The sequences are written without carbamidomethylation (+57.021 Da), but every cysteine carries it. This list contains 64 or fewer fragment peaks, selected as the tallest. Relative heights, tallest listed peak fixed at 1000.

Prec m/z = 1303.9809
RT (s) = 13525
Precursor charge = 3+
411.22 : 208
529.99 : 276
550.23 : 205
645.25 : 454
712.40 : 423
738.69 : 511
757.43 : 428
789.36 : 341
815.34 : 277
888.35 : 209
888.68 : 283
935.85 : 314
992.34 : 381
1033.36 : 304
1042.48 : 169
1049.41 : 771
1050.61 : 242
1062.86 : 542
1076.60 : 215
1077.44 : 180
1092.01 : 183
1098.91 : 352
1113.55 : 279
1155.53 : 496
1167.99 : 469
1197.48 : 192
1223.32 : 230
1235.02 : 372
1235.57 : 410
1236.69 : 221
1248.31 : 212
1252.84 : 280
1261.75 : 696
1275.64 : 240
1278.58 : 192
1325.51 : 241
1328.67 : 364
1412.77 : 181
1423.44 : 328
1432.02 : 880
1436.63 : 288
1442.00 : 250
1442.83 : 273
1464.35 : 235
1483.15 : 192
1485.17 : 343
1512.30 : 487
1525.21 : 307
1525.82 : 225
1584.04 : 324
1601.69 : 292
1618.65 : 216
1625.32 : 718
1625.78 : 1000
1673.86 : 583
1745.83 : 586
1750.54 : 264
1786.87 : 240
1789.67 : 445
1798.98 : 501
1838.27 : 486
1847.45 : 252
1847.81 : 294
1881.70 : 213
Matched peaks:
| m/z | ion |
|---|---|
| 529.99 | y5 or b5-H2O |
| 645.25 | y6 |
| 789.36 | b8 |
| 888.35 | b9 |
| 992.34 | y9 |
| 1042.48 | b21^2 |
| 1049.41 | y10 |
| 1050.61 | y10 iso1 |
| 1062.86 | y19^2 |
| 1098.91 | y20^2 or b22^2 |
| 1155.53 | b23^2 |
| 1197.48 | y22-H2O^2 |
| 1235.57 | y23^2 |
| 1325.51 | y12 |
| 1436.63 | y13-H2O |
| 1483.15 | y27^2 |
| 1584.04 | b30^2 |
| 1601.69 | y14 |
| 1786.87 | y34-H2O^2 |
Call: YVGLN[+0.9840]GAIVGM[+15.9949]TTFGESAPAELLFEEFGFTVDNVVAK
Estimated probability: 0.70
Runners-up: something unlisted (prob. 0.30)
Observed mass: 3908.921 Da

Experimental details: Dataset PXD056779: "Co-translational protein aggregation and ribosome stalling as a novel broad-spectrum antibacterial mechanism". Sample organism: Escherichia coli. Sample details: material: cells. Proteins were subjected to digestion with trypsin. MS used: LTQ Orbitrap Elite. The fragment scans are low resolution (about ±0.5 m/z).